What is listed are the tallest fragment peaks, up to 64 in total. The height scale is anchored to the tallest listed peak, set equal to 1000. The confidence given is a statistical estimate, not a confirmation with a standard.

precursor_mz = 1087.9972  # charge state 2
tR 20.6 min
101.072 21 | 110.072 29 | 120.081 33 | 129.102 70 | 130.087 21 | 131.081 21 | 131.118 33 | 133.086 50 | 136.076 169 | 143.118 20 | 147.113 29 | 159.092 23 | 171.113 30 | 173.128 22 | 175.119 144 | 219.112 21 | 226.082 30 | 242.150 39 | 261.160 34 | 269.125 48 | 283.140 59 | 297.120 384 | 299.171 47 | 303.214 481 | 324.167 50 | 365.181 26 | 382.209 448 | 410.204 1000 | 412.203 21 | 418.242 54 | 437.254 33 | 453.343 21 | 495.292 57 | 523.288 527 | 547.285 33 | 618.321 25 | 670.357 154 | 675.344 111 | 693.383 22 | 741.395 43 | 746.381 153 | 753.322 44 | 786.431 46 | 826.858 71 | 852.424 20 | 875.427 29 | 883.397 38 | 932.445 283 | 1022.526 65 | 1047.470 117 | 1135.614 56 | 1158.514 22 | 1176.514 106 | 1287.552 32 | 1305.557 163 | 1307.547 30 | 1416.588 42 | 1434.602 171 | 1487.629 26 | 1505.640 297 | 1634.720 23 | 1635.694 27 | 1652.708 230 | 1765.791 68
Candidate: (-17.03)-QNALLFAEEEDGEAGAEDKR (confident)
Calculated mass: 2173.9764 Da | Matched intensity: 85% | Backbone bonds with an ion: 18 of 19 | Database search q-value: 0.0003
Fragment matches:
  101.072 Q immonium
  120.081 F immonium
  175.119 y1
  219.112 internal FA
  226.082 b2
  261.160 internal LF
  269.125 a3
  297.120 b3
  299.171 internal NAL
  303.214 y2
  382.209 a4
  410.204 b4
  418.242 y3
  495.292 a5
  523.288 b5
  547.285 y4
  618.321 y5
  670.357 b6
  675.344 y6
  741.395 b7
  746.381 y7
  753.322 y14^2+
  826.858 y15^2+
  852.424 b8-18
  875.427 y8
  883.397 y16^2+
  932.445 y9
  1047.470 y10
  1158.514 y11-18
  1176.514 y11
  1287.552 y12-18
  1305.557 y12
  1416.588 y13-18
  1434.602 y13
  1487.629 y14-18
  1505.640 y14
  1635.694 y15-17
  1652.708 y15
  1765.791 y16

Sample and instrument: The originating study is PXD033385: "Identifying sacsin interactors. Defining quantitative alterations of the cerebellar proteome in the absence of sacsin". Species listed for the study: Homo sapiens and Mus musculus. Proteins were digested with trypsin. Peptide fragmentation: HCD.